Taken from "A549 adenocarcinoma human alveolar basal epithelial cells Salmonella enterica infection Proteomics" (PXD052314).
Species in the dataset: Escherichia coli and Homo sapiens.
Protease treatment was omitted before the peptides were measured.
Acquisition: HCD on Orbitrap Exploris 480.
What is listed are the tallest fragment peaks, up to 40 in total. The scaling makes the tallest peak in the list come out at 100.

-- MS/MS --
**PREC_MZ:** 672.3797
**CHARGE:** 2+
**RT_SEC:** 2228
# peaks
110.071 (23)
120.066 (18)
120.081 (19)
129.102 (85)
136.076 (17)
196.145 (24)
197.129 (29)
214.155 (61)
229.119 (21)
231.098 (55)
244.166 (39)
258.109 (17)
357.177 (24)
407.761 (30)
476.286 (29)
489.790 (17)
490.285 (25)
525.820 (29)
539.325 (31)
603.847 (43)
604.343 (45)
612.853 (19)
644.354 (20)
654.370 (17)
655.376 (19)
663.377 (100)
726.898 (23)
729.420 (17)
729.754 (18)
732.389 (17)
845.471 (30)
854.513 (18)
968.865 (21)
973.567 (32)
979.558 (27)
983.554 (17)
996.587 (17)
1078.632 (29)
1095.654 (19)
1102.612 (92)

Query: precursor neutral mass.
1342.745 Da, obtained as 2 × (m/z − 1.00728).

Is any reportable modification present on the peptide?
No modifications to list.

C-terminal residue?
Threonine (T)

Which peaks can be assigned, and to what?
y1 (120.066) | y6 (732.389) | y7 (845.471) | y8 (973.567) | y9 (1102.612) | b8 (996.587) | b9 (1095.654) | b10++ (612.853) | y2-H2O (231.098) | b8-NH3 (979.558) | b8-H2O++ (489.790) | b8-NH3++ (490.285) | b9-NH3 (1078.632) | b9-H2O++ (539.325) | b10-H2O++ (603.847) | b10-NH3++ (604.343) | a2 (214.155) | parent-H2O++ (663.377) | internal EV (229.119)

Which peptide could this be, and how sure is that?
QIEKLREVVET
Confidence: confident

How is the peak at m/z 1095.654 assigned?
The annotation at m/z 1095.654 is b9, which stands for the first 9 residues (QIEKLREVV), charge 1+.